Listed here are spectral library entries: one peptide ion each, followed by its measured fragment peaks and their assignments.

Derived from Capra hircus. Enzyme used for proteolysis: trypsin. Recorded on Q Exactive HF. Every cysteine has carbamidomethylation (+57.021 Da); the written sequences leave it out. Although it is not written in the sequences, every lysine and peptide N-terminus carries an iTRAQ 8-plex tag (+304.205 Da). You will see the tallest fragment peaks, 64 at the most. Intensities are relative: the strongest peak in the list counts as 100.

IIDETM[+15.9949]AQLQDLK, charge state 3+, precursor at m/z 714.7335
<peaks>
101.071 : 38 immonium Q
102.055 : 14 immonium E
110.071 : 25
129.102 : 7
131.118 : 7
136.076 : 14
139.086 : 10
141.092 : 19
143.110 : 7
145.100 : 24
147.109 : 28
149.117 : 9
155.082 : 7
159.104 : 9
163.111 : 9
166.054 : 8
167.082 : 8
175.119 : 8
186.104 : 11
191.085 : 8 internal M[+15.9949]A-CO
197.128 : 8
200.103 : 18 internal AQ
201.182 : 40
203.183 : 33
205.190 : 17
219.080 : 10 internal M[+15.9949]A
219.192 : 33
221.194 : 25
223.201 : 12
225.123 : 7
227.424 : 12
229.119 : 7 internal ID
242.151 : 8
249.135 : 11
305.208 : 31 intact tag
328.114 : 19
357.179 : 9
390.300 : 13 a1
395.240 : 9 y4-H2O(2+)
417.293 : 8
418.292 : 100 b1
429.746 : 31
451.314 : 75 y1
457.266 : 7
503.261 : 23
524.300 : 11
531.377 : 58 b2
564.396 : 47 y2
579.817 : 8
646.404 : 65 b3
679.424 : 33 y3
775.446 : 45 b4
789.475 : 10 y4-H2O
790.463 : 16 y4-NH3
807.485 : 19 y4
832.474 : 16
840.466 : 8
858.481 : 58 b5-H2O
876.491 : 35 b5
920.563 : 13 y5
959.532 : 10 b6-CH4SO
1023.526 : 17 b6
1094.568 : 18 b7
1222.627 : 6 b8
</peaks>
Confidence: 99%